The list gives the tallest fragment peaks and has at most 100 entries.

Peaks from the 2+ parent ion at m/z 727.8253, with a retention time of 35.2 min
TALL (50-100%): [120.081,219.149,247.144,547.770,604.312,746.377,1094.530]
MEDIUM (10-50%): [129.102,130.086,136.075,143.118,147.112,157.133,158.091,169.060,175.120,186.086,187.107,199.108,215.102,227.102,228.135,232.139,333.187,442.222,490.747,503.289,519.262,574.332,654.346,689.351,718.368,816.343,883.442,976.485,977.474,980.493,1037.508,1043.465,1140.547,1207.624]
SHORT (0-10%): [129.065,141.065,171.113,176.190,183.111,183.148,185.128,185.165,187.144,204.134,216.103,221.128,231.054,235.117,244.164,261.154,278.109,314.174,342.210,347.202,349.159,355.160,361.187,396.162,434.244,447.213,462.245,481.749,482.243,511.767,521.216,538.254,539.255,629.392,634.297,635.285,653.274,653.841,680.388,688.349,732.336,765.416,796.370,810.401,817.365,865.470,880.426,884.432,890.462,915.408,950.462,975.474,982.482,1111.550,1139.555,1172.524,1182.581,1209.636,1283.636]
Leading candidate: GQPEGAVYDFEDK
Probability correct: 90%
PTMs: none
Mass error: -0.1 ppm
Matched intensity: 16%
Cleavages seen: 8 of 12
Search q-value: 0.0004
Measured neutral mass: 1453.636 Da
Order not fixed by the main ion series: G1-Q2, G5-A6, F10-D12
Peaks accounted for:
- y1, 147.112
- y4, 538.254
- y5, 653.274
- y6, 816.343
- y7, 915.408
- y9, 1043.465
- y10, 1172.524
- y11²⁺, 635.285
- b2, 186.086
- y1-H2O, 129.102
- y1-NH3, 130.086
- y4-NH3, 521.216
- b2-NH3, 169.060
- a2, 158.091
- immonium F, 120.081
- immonium Y, 136.075

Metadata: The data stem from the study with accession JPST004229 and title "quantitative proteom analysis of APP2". The sample material stems from Arabidopsis thaliana. The proteins underwent trypsin digestion. The fragmentation method was HCD, and the measurements were made on Orbitrap Exploris 480.